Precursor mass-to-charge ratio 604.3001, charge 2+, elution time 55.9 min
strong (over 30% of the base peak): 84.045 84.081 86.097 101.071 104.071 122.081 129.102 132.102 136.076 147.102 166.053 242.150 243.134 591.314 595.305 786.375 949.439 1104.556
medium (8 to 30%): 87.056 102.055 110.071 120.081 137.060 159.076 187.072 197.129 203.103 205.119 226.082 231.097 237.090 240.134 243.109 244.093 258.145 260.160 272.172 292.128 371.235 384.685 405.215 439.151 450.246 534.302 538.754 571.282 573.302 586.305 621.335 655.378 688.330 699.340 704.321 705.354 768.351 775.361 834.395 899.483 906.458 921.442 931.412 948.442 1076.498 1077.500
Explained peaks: y1 +L (132.10); y2 +Q (260.16); b2 +KE (258.15); b3 +F (405.22); b5 +SV (591.31); b6 +N (705.35); b7 +E (834.40); b8 +N (948.44); b9 +Q (1076.50); b9++ (538.75); y2-H2O (242.15); y2-NH3 (243.13); b2-H2O (240.13); b5-H2O (573.30); b6-NH3 (688.33); b8-NH3 (931.41); immonium E-H2O (84.05); immonium K-NH3 (84.08); immonium L/I (86.10); immonium N (87.06); immonium Q (101.07); immonium E (102.06); immonium F (120.08)
Rank 1: KEFSVNENQL (prob. 99%)
Formula: C52H82N14O19; Intensity explained: 41%; Bond coverage: 7 of 9; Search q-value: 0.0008; Organism: Homo sapiens

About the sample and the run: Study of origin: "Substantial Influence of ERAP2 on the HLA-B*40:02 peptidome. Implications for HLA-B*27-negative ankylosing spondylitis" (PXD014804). Source species: Homo sapiens. Recorded for this sample: strain: HMy2.C1R transfected with HLA-B*40:02; material: B lymphoblastoid cells; extract: HLA class I-bound peptides (W6/32 immunoaffinity, acid elution). Protease treatment was omitted before the peptides were measured. Note that the data were acquired on Q Exactive with HCD fragmentation.